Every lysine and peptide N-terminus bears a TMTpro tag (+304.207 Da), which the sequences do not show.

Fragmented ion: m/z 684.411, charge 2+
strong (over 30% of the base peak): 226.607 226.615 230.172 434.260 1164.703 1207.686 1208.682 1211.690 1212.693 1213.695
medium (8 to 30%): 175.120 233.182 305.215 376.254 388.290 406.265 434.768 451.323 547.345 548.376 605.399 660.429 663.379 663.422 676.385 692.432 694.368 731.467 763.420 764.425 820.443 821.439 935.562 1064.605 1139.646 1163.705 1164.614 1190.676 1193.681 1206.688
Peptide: ELESGPK
Probability: 0.99
Close rivals: n/a
Formula: C48[13C]14H104N10[15N]4O19; Matched intensity: 25%; Bond coverage: 6 of 6; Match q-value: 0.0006; Protein match: Hematopoietic lineage cell-specific protein (Hcls1, P49710); Species: Mus musculus
Peak annotations: whole tag 305.215; a1 406.265; b1 434.260; y1 451.323; b2 547.345; y2 548.376; y3 605.399; b3 676.385; y4 692.432; b4 763.420; b5 820.443

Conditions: The sample was prepared from Mus musculus. Sample conditions: run type: fraction series; material: neocortex; fraction: basic pH fraction 54. Protease used: trypsin. How were the spectra acquired? On Orbitrap Exploris 480, using HCD.